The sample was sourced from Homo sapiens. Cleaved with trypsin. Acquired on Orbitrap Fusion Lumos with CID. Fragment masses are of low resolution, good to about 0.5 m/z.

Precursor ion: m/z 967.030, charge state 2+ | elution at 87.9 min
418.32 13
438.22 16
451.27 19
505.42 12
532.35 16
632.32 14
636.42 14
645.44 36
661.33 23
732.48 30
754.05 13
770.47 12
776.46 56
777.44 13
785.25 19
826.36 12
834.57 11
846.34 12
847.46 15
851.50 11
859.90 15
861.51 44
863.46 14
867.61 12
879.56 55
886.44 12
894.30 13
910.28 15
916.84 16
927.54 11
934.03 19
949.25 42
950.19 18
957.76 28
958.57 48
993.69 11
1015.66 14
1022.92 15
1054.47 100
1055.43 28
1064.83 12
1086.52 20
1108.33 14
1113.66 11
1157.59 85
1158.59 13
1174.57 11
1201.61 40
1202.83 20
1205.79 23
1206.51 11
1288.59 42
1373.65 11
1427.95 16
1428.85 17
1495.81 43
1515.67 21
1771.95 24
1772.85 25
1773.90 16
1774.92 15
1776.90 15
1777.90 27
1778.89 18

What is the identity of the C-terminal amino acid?
Lysine, written K.

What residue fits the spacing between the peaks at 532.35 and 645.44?
The distance between the peaks is 113.09, which fits the residue mass of leucine or isoleucine (L/I), 113.08.

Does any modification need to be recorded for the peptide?
Yes: a TMTpro tag on the N-terminus, methylthio (MMTS) blocking on C10 and a TMTpro tag on K12.

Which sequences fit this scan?
[+304.2071]-LNISFPATGC[+45.9877]QK[+304.2071]
Posterior probability: 99%

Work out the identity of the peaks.
451.27 = y1; 785.25 = y4; 886.44 = y5; 1054.47 = y7; 1201.61 = y8; 1288.59 = y9; 1515.67 = y11; 418.32 = b1; 532.35 = b2; 645.44 = b3; 732.48 = b4; 879.56 = b5; 1205.79 = b9; 861.51 = b5-H2O; 851.50 = a5; 1055.43 = y7 13C

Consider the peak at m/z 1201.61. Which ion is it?
m/z 1201.61 is y8: the last 8 residues (FPATGCQK), charge 1+.

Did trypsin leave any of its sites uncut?
None.